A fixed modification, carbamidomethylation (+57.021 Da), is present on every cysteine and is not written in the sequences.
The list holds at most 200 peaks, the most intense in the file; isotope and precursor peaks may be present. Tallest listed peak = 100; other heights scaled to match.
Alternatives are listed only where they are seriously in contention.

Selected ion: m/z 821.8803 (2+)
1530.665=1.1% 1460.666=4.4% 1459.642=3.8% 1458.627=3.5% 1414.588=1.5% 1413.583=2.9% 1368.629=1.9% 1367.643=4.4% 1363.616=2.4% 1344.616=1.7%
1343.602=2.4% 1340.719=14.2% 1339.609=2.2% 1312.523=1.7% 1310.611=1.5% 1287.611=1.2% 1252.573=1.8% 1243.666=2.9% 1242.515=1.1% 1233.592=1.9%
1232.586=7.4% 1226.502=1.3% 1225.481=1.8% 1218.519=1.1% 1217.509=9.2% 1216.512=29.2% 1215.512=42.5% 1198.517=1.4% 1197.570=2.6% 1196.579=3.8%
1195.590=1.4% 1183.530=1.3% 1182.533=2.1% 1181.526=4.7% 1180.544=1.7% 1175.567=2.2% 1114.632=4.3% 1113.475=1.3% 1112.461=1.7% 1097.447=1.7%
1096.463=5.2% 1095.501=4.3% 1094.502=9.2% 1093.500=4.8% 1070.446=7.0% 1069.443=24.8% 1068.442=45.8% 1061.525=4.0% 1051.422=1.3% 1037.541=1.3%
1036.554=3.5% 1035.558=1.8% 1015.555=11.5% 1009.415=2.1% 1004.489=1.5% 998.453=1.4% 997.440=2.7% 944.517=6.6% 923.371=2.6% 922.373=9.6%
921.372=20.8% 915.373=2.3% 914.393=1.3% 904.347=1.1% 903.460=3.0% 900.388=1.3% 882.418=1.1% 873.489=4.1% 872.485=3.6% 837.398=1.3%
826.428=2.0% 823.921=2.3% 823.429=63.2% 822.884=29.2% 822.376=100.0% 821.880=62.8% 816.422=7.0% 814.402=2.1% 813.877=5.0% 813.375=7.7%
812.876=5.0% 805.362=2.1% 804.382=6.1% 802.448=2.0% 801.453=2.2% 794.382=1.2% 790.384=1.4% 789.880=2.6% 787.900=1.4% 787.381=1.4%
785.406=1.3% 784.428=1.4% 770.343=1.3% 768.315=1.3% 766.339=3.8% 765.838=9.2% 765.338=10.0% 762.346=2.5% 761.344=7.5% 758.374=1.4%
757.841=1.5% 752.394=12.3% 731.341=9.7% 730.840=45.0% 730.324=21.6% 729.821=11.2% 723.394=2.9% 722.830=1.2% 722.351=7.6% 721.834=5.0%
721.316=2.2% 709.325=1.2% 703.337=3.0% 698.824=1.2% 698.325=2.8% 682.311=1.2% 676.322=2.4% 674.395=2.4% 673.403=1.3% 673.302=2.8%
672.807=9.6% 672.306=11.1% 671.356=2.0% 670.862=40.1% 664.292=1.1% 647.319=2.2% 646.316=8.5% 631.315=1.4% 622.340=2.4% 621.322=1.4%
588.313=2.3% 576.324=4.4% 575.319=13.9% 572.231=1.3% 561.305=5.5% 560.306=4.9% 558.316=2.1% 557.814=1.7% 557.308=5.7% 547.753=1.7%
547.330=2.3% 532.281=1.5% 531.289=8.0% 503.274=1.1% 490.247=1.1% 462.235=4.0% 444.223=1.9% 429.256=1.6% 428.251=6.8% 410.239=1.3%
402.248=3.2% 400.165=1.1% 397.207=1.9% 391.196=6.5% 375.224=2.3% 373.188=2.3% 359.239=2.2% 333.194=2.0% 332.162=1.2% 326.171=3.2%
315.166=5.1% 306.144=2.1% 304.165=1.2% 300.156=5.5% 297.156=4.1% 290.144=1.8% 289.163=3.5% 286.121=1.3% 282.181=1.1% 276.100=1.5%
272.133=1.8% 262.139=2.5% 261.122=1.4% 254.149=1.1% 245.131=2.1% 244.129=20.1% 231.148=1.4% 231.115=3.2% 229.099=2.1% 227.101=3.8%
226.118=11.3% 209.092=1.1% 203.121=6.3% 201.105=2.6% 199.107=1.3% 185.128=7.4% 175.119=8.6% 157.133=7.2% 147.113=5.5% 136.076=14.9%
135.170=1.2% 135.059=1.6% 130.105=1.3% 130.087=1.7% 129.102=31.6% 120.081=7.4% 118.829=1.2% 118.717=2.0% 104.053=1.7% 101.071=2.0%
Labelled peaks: 120.081 immonium F; 157.133 a2; 175.119 y1; 185.128 b2; 272.133 y2-NH3; 289.163 y2; 300.156 b3; 315.166 internal ADK; 391.196 internal DKF; 402.248 y3; 410.239 b4-H2O; 428.251 b4; 429.256 b4+i; 462.235 internal ADKF; 531.289 y4; 557.308 b5-H2O; 558.316 b5-H2O+i; 575.319 b5; 576.324 b5+i; 646.316 y5; 647.319 y5+i; 672.306 y10²⁺; 672.807 y10²⁺+i; 673.302 y10²⁺+2i; 729.821 y11²⁺; 761.344 y6; 762.346 y6+i; 765.338 y12²⁺; 765.838 y12²⁺+i; 766.339 y12²⁺+2i; 812.876 prec-H2O²⁺; 813.375 prec-NH3²⁺; 813.877 prec-NH3²⁺+i; 821.880 prec²⁺; 822.376 prec²⁺+i; 822.884 prec²⁺+2i; 882.418 b7; 904.347 y7-NH3; 921.372 y7; 922.373 y7+i; 923.371 y7+2i; 997.440 b8; 998.453 b8+i; 1051.422 y8-NH3; 1068.442 y8; 1069.443 y8+i; 1070.446 y8+2i; 1112.461 b9; 1215.512 y9; 1216.512 y9+i; 1217.509 y9+2i; 1218.519 y9+3i; 1343.602 y10; 1344.616 y10+i; 1458.627 y11; 1459.642 y11+i
Candidates, best first: {"IADKFFCDDEINR": "99%"}
Modifications: only the fixed ones
Elemental formula: C71H107N19O24S
Explained intensity: 50%
Cleavages seen: 12 of 12
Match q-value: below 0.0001
Protein's organism: Bacteroides intestinalis
Observed mass: 1641.746 Da
Order not fixed by the main ion series: none
Another precursor seems to contribute: GAM(+15.99)GNCYAQLGQLDK (2+, m/z 821.37): 147.113 y1; 262.139 y2; 276.100 b3; 375.224 y3; 560.306 y5; 872.485 y8

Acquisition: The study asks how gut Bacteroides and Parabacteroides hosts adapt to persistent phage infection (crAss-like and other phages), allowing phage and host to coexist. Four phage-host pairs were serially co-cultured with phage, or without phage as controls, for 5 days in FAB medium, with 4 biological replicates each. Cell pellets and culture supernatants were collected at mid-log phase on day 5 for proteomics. Proteins were cut into peptides with trypsin. The instrument was Orbitrap Exploris 480, and the fragmentation method was HCD.